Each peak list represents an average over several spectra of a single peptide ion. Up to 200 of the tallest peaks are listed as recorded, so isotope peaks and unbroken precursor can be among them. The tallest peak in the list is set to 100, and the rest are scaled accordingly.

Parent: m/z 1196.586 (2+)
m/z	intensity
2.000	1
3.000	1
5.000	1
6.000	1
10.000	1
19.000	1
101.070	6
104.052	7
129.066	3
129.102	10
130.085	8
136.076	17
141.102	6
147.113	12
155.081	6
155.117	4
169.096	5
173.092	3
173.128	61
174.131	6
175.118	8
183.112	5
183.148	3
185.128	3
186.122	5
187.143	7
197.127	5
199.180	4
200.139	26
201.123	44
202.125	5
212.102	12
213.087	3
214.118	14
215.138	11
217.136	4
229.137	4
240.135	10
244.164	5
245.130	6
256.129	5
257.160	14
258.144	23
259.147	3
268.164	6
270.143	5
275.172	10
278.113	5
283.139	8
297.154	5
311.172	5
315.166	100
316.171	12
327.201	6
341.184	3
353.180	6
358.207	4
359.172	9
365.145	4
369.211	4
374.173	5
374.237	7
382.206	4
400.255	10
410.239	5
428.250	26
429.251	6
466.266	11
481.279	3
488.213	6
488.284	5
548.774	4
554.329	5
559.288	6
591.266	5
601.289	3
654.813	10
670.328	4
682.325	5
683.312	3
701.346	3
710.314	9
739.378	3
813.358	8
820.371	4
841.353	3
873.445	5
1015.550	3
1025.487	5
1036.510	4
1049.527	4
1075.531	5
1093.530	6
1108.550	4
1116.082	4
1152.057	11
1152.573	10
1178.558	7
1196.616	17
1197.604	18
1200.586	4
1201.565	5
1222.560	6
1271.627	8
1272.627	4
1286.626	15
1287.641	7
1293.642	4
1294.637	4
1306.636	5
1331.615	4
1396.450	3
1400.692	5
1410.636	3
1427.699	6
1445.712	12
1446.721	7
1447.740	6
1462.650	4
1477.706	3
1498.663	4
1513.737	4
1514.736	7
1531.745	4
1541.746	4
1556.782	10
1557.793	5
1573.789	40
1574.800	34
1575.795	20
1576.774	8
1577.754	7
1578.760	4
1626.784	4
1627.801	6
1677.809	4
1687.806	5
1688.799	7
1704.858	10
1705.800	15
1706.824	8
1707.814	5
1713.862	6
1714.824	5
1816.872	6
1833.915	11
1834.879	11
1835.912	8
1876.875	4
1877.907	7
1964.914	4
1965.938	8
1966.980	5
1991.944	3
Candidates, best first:
* SINLMEMPGLNVGYLSYNVQK with a sodium ion in place of a proton (+21.982 Da) (unlocalised) [0.99]
Annotation: 169.096 [y1]; 297.154 [y2]; 873.445 [y7]; 1036.510 [y8]; 1093.530 [y9]; 1306.636 [y11]; 1573.789 [y14]; 1704.858 [y15]; 1964.914 [y17]; 201.123 [b2]; 315.166 [b3]; 428.250 [b4]; 559.288 [b5]; 1200.586 [b11]; 1075.531 [y9-H2O]; 1556.782 [y14-NH3]; 1687.806 [y15-NH3]; 1816.872 [y16-NH3]; 183.112 [b2-H2O]; 410.239 [b4-H2O]; 670.328 [b6-H2O]; 173.128 [a2]; 400.255 [a4]; 268.164 [PGL internal]; 327.201 [LNV internal]; 359.172 [NLM internal]; 365.145 [SYN internal]; 374.173 [LME internal]; 382.206 [PGLN internal]; 481.279 [PGLNV internal]; 488.213 [NLME internal]; 101.070 [Q immonium]; 104.052 [M immonium]; 136.076 [Y immonium]; 174.131 [a2+i]; 202.125 [b2+i]; 316.171 [b3+i]; 429.251 [b4+i]; 1557.793 [y14-NH3+i]; 1574.800 [y14+i]; 1575.795 [y14+2i]; 1576.774 [y14+3i]; 1688.799 [y15-NH3+i]; 1965.938 [y17+i]

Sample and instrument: Sampled organism(s): Escherichia coli. Fragmentation = HCD.